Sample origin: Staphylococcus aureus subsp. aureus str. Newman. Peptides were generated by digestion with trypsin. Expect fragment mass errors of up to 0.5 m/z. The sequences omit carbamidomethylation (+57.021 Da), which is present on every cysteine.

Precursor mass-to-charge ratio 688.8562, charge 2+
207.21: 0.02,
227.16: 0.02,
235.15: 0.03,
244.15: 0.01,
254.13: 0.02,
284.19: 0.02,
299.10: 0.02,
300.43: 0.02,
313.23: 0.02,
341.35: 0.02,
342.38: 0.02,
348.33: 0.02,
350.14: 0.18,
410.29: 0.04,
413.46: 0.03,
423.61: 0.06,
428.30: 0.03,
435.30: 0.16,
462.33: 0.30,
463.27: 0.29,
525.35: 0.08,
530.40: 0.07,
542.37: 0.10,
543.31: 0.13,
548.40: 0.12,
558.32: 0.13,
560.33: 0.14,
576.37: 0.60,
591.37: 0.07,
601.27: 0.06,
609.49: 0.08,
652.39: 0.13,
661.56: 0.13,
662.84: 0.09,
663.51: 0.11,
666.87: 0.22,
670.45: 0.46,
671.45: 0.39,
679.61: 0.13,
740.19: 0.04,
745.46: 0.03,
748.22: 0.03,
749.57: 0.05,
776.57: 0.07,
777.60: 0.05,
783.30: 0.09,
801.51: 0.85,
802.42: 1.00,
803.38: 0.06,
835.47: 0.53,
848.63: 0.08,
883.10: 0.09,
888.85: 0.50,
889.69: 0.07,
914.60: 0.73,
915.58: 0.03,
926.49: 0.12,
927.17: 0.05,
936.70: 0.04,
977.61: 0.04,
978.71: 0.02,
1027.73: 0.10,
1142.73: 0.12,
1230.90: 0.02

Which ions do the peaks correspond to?
y8 801.51
y9 914.60
b5 576.37
y5 462.33
b4 463.27
b3 350.14
a4 435.30
b5-H2O 558.32
a5 548.40
y11 1142.73
y10 1027.73
y6 591.37
b2 235.15
b8 915.58
y3 348.33
a2 207.21

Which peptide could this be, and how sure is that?
YADIIIPEGGSNK
Assignment confidence: 0.99

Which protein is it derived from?
Uridine kinase (udk, A6QHF2), residues 178 to 190.